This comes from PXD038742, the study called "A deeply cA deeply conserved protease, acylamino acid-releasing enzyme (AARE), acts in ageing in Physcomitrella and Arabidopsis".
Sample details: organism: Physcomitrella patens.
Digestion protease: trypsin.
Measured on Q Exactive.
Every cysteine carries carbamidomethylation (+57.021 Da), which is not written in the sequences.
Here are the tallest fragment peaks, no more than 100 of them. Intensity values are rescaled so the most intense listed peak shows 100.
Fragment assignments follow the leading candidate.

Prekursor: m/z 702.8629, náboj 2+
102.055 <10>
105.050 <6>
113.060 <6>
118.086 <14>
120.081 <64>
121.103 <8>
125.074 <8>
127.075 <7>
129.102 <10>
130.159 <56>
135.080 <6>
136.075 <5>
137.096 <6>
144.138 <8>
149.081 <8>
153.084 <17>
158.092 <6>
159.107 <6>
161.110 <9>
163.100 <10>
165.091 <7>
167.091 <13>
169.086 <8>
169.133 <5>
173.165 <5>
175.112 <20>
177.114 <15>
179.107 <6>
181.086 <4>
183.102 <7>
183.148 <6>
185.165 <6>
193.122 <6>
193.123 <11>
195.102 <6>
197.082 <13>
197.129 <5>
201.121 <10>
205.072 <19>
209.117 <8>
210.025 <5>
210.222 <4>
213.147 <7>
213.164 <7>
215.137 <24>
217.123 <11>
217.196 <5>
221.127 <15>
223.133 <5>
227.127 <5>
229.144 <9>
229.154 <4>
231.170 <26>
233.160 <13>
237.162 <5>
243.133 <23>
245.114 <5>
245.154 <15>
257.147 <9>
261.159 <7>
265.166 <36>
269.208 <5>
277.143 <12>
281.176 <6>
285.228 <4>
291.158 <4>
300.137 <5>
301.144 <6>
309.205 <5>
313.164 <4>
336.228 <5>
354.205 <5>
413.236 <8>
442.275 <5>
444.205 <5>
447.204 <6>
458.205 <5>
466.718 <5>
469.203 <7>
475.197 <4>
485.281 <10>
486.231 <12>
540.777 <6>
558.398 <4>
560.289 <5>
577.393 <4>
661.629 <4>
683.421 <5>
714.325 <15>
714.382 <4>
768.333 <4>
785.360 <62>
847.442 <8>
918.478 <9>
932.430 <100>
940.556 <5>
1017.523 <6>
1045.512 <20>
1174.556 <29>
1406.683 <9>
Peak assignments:
* 118.086 = y1+
* 231.170 = y2+
* 486.231 = b5+
* 714.325 = b7+
* 785.360 = b8+
* 932.430 = b9+
* 466.718 = b9++
* 1045.512 = b10+
* 1174.556 = b11+
* 469.203 = b5-NH3+
* 768.333 = b8-NH3+
* 458.205 = b9-NH3++
* 1017.523 = a10+
* 300.137 = int APM
* 447.204 = int PMAF
* 560.289 = int PMAFI
* 102.055 = Imm-E
* 120.081 = Imm-F
Match: KGDNAPMAFIELV
Match confidence: 0.99
PTMs: none | Monoisotopic mass: 1403.7119 Da | Mass error: -0.5 ppm | Intensity explained: 35% | Backbone bonds with an ion: 7 of 12 | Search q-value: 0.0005 | Order not fixed by the main ion series: K1-A5, P6-M7